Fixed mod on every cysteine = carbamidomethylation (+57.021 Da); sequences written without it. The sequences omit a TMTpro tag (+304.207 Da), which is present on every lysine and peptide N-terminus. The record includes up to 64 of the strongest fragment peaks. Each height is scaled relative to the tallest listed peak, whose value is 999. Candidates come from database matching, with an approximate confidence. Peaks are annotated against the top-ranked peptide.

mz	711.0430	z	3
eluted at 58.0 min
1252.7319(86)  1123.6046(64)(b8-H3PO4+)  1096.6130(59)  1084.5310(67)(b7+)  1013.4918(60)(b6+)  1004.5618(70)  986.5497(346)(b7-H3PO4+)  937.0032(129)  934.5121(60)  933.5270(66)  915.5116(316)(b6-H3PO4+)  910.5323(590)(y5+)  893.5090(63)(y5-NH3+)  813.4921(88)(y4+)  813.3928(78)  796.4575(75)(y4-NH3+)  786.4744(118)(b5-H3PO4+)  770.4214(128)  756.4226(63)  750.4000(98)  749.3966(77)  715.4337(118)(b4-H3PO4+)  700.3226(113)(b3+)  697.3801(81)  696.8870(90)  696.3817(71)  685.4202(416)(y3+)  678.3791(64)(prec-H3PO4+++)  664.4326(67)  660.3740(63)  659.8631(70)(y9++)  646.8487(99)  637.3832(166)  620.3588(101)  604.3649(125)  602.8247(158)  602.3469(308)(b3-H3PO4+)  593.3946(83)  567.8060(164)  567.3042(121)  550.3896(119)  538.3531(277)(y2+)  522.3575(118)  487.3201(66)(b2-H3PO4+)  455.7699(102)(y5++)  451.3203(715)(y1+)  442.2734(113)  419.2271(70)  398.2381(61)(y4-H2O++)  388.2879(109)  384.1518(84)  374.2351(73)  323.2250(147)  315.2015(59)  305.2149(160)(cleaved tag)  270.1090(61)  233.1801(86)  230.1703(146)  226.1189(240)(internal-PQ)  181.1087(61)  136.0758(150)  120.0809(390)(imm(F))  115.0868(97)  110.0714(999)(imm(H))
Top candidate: S[+79.9663]LDIAEAHPQFSK
Conf.: 99%
Elemental formula: C80[13C]14H150N19[15N]4O30P | Precursor error: +3.0 ppm | Intensity explained: 61% | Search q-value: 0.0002 | Taxon: Homo sapiens | Observed mass: 2130.107 Da | Residues whose order the peaks leave open: S1-D3, A5-E6

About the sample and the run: The sample derives from Homo sapiens. Sample conditions: strain: HEC-50B; material: cells; time: 12 days culture; extract: phosphopeptides (Fe-NTA enrichment); mixed conditions: wild type and MAPK14 knockout, 2D monolayer and 3D spheroid; fraction: 3. The peptides come from proteins digested with trypsin. Run on Orbitrap Exploris 480, fragmented with HCD.